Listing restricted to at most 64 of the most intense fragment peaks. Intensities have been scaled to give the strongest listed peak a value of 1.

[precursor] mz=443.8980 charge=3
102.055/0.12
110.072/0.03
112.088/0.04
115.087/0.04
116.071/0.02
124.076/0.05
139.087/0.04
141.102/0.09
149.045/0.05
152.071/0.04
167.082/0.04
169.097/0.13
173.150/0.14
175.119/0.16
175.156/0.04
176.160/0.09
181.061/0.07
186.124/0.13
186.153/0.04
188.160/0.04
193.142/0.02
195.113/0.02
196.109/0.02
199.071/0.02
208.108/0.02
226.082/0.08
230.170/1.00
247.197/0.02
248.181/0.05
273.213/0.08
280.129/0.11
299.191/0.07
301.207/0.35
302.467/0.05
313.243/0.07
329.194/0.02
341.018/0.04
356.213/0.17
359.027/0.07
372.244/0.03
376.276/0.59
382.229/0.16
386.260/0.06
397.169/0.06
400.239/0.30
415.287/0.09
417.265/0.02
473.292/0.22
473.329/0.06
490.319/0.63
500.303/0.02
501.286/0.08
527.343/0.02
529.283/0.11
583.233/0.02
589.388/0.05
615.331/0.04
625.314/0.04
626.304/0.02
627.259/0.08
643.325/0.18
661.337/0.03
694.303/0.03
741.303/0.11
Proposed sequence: [TMT6plex]-S[Phospho]TENVNK[TMT6plex] [95%]
Modifications: a TMT 6/10/11-plex tag on the N-terminus, phosphorylation on S1 and a TMT 6/10/11-plex tag on K7
Bonds covered: 5 of 6
Source protein: Rho GTPase-activating protein 12 (ARHGAP12, Q8IWW6)
Residues: 103-109
Protein's organism: Homo sapiens
Measured neutral mass: 1328.672 Da
Residues the ladder does not order: T2-E3
Marked peaks: 102.055 -> imm E, 230.170 -> intact tag, 376.276 -> y1, 397.169 -> b1, 400.239 -> b2-H3PO4, 473.292 -> y2-NH3, 490.319 -> y2, 529.283 -> b3-H3PO4, 589.388 -> y3, 627.259 -> b3, 643.325 -> b4-H3PO4, 741.303 -> b4

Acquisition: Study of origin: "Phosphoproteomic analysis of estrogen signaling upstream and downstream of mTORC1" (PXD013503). Sample from Homo sapiens. The instrument used was Q Exactive.